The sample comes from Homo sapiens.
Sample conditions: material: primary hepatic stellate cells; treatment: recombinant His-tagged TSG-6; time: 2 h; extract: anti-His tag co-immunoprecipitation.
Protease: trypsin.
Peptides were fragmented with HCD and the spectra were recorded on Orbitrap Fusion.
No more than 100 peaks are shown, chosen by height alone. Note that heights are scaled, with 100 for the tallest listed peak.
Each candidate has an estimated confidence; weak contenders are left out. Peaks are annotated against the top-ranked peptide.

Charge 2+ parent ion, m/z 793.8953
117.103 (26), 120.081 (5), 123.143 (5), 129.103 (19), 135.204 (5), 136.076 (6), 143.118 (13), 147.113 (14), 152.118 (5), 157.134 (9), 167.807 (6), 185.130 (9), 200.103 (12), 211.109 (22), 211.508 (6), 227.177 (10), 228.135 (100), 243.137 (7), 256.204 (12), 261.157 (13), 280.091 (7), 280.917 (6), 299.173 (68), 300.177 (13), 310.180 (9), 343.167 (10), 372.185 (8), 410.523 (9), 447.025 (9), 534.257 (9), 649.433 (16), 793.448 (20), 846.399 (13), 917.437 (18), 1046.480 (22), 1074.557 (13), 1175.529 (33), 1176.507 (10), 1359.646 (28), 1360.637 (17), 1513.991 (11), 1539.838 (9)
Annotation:
y1 +K: 147.113
y2 +N: 261.157
y7: 846.399
y8 +A: 917.437
y9 +E: 1046.480
y10 +E: 1175.529
y12 +AL: 1359.646
b2 +VQ: 228.135
b3 +A: 299.173
y1-H2O: 129.103
b2-NH3: 211.109
int AL-CO: 157.134
int AL: 185.130
int QA: 200.103
int LE: 243.137
b3 iso1: 300.177
Interpretation: VQALEEANNDLENK [90%]
Modified residues: none; Calculated mass: 1585.7584 Da; Backbone bonds with an ion: 8 of 13; Protein match: Keratin, type I cytoskeletal 9 (KRT9, P35527); Neutral mass: 1585.776 Da